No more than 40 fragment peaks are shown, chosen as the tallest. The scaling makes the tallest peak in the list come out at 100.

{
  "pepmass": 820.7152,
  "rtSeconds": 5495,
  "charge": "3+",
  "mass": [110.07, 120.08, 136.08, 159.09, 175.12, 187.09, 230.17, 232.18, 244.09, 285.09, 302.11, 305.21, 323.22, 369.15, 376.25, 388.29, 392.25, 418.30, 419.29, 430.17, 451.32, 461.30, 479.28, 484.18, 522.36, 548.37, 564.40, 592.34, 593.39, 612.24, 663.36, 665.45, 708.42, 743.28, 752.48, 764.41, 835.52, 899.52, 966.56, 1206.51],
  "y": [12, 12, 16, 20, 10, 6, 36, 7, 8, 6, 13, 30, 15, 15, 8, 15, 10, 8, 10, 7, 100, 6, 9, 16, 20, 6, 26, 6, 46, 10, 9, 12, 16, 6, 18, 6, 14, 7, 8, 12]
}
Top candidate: (+304.21)-SSPSTSGQAFYEMASFSESR, 0.80
Precursor neutral mass: 2459.124 Da
Identified fragments:
120.08: Imm-F
136.08: Imm-Y
175.12: y1
305.21: cleaved tag
392.25: b1
479.28: b2
663.36: b4
764.41: b5
1206.51: y10

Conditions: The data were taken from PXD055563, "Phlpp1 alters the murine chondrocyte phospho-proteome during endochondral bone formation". This one is from Mus musculus. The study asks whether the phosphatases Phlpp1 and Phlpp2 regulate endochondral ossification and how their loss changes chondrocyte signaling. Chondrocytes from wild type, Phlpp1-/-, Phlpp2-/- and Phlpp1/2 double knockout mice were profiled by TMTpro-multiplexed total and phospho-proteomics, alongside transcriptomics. Conditions of this sample: material: chondrocytes; extract: total protein (unenriched); fraction: 11. Peptides were produced with trypsin as the protease. The measurements were made on Orbitrap Fusion Lumos.